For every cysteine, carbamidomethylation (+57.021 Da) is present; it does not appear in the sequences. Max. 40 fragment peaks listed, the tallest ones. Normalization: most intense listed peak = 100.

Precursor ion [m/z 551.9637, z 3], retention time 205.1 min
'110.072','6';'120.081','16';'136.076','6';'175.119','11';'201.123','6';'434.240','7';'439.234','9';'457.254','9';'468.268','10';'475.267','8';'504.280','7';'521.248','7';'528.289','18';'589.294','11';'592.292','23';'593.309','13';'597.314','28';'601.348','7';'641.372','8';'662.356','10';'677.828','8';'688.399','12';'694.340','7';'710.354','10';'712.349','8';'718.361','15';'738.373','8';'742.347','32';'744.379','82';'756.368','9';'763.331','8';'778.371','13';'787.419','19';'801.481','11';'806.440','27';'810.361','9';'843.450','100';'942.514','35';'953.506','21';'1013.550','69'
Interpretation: GAGQDLVAVVFEVHGR [very likely]
PTMs: none
Monoisotopic mass: 1652.8635 Da
Matched intensity: 52%
Bonds covered: 7 of 15
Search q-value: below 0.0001
Protein: Acylphosphatase (BN1205_075510, B9PKZ0)
Location: 12-27
Explained peaks: 843.450 -> y7 | 744.379 -> y6 | 1013.550 -> y9 | 942.514 -> y8 | 597.314 -> y5 | 120.081 -> Imm-F | 175.119 -> y1 | 662.356 -> y12-NH3 2+ | 468.268 -> y4 | 694.340 -> b8-H2O | 110.072 -> Imm-H

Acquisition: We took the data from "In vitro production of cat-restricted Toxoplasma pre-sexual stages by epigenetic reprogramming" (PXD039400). Organisms in this study: Homo sapiens and Toxoplasma gondii RH. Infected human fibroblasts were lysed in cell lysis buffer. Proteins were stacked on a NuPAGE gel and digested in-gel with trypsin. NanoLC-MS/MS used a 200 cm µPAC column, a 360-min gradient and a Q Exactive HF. Experimental condition: strain: RH AP2XII-1 mAID / AP2XI-2 mAID; material: infected human foreskin fibroblast cells; genotype: AP2XII-1 and AP2XI-2 conditional double knockdown (auxin-inducible degron); treatment: indole-3-acetic acid (AP2 depletion); time: 48 h; medium: DMEM with 10% fetal bovine serum. Enzyme used for proteolysis: trypsin. Instrument | Q Exactive HF.